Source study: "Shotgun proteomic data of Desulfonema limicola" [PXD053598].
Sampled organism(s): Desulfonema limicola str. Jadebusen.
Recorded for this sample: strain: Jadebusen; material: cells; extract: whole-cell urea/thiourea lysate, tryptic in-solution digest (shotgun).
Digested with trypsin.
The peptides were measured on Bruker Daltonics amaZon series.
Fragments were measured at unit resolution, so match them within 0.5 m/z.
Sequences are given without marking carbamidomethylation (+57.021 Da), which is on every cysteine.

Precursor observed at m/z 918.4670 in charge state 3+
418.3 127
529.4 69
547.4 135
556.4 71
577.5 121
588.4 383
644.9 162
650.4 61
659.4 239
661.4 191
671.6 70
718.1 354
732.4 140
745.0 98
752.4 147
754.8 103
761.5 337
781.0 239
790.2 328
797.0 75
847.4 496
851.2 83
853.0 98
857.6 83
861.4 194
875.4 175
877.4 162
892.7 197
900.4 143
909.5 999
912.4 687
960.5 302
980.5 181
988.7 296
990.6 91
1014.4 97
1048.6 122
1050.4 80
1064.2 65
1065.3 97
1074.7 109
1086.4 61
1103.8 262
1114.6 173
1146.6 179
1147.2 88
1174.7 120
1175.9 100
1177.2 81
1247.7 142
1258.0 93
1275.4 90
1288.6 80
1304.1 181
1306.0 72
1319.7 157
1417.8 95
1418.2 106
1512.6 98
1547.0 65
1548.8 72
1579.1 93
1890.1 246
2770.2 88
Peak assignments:
| m/z | ion |
|---|---|
| 892.7 | y8 |
| 588.4 | y10(2+) +PW |
| 1319.7 | y12 +SG |
| 1064.2 | y19(2+) |
| 1114.6 | y20(2+) +T |
| 1306.0 | b11 |
| 718.1 | b12(2+) +E |
| 761.5 | b13(2+) +S |
| 790.2 | b14(2+) +G |
| 980.5 | b17(2+) +PWP |
| 1146.6 | b20(2+) +SFV |
| 1304.1 | b23(2+) +SDL |
| 875.4 | y8-NH3 |
| 1174.7 | b10-H2O |
| 1288.6 | b11-NH3 |
| 752.4 | b13-H2O(2+) |
| 781.0 | b14-H2O(2+) |
| 1014.4 | b18-H2O(2+) |
| 1247.7 | b22(2+) or y22(2+) |
| 912.4 | precursor-H2O(3+) |
| 1175.9 | b10-H2O iso1 |
Plausible peptides:
1. MKHETPLLNQLESGPWPSFVSDLK	high
Modifications: none
Chemical formula: C125H193N31O37S
Calculated mass: 2752.3894 Da
Backbone bonds with an ion: 10 of 23
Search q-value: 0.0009
Protein match: Sulfite reductase, dissimilatory-type, subunit alpha (dsrA, A0A975GFS2)
Species: Desulfonema limicola